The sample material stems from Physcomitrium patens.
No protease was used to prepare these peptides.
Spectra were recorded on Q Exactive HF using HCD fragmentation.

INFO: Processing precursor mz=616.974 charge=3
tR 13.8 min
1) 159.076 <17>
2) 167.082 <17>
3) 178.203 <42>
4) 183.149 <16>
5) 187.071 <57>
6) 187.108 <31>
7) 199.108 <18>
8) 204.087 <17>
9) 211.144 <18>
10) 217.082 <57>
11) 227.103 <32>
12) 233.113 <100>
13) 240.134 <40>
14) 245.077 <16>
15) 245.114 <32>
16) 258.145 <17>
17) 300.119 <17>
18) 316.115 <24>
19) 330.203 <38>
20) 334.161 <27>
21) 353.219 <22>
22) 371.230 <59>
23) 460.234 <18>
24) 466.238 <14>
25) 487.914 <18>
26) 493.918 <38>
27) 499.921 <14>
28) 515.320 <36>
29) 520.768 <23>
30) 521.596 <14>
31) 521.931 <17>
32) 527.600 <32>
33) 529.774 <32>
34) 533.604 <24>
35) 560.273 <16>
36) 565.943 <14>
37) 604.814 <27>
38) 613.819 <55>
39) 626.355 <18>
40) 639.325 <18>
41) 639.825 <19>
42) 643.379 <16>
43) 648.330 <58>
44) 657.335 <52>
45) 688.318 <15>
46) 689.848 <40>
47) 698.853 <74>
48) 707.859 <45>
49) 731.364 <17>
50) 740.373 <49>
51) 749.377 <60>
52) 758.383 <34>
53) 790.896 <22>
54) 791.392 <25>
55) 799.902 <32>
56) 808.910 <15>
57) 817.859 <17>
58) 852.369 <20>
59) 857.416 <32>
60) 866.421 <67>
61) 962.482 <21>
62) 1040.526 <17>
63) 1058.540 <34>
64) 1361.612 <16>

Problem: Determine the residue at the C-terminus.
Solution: That is valine (V).

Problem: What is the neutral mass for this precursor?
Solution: Result 1847.900 Da; calc: (m/z − 1.00728) × 3.

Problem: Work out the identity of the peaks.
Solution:
y2 233.113
y3 334.161
b2 258.145
b3 371.230
b10 1058.540
b10 2+ 529.774
b12 2+ 613.819
b13 2+ 657.335
b14 2+ 707.859
b15 2+ 758.383
b16 2+ 808.910
b17 2+ 866.421
b2-H2O 240.134
b3-H2O 353.219
b10-H2O 1040.526
b10-H2O 2+ 520.768
b12-H2O 2+ 604.814
b13-H2O 2+ 648.330
b14-H2O 2+ 698.853
b15-H2O 2+ 749.377
b16-H2O 2+ 799.902
b17-H2O 2+ 857.416
int AS 159.076
int LP-CO 183.149
int LP 211.144
int TD 217.082

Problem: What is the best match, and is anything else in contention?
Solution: EKLPGHHSTAPASTTTDV
Confidence: 0.99

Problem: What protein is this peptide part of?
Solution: Dehydrin (LOC112282923, A9U2L3), residues 273 to 290.

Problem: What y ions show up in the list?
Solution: y2 and y3.